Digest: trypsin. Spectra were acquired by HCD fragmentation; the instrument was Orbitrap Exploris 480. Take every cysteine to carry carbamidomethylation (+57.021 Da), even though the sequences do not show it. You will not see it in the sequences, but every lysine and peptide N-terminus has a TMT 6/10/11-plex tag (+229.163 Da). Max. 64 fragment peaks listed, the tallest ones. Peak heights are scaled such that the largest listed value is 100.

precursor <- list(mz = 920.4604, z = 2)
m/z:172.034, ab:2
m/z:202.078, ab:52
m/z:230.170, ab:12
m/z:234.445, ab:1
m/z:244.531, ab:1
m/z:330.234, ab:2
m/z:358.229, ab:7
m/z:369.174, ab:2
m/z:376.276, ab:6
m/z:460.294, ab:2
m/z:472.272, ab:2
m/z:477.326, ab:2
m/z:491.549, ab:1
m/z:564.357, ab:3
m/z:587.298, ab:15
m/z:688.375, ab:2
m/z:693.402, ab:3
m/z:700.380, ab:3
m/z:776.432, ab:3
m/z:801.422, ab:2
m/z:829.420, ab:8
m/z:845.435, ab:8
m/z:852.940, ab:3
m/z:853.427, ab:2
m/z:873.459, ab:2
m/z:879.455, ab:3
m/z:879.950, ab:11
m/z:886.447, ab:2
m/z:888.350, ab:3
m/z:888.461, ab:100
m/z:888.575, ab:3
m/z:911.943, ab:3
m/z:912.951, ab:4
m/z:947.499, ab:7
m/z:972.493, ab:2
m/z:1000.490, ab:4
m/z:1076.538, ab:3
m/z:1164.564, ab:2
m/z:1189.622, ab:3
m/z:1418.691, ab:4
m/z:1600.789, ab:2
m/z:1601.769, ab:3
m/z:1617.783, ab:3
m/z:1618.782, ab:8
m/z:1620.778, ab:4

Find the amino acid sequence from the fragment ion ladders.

From precursor m/z 920.4604 and charge 2+, the neutral mass comes to 1838.906 Da.

In the y series, reading runs from the C-terminus and begins at water plus a proton (19.018):
y1 376.276: +357.258 = K(+229.16)
y2 477.326: +101.050 = T
y3 564.357: +87.031 = S
y4 693.402: +129.045 = E
Last y -> MH+ (whole peptide): 1146.51 = a gap that this step does not resolve

b ladder from the N-terminus, baseline proton = 1.007:
b1 358.229: +357.222 = Q with the terminal +229.16
b2 472.272: +114.043 = N
b3 587.298: +115.026 = D
b4 700.380: +113.082 = L/I
b5 829.420: +129.040 = E
b6 886.447: +57.027 = G
b7 1000.490: +114.043 = N

From b 1000.490, y 693.402 and the neutral mass: 147.03 = M(+15.99)

matched_peptide = QNDLEGNM[Oxidation]ESTK; calculated_mass = 1838.909 Da. The steps do not tell L from I, so the letters chosen there are not shown by the ladders.

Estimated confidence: firm
Identified fragments:
230.170  cleaved tag
330.234  a1
358.229  b1
376.276  y1
460.294  y2-NH3
472.272  b2
477.326  y2
564.357  y3
587.298  b3
693.402  y4
700.380  b4
776.432  y5-CH4SO
829.420  b5
886.447  b6
888.461  precursor-CH4SO++
911.943  precursor-NH3++
947.499  y7-CH4SO
972.493  a7
1000.490  b7
1076.538  y8-CH4SO
1189.622  y9-CH4SO
1418.691  y11-CH4SO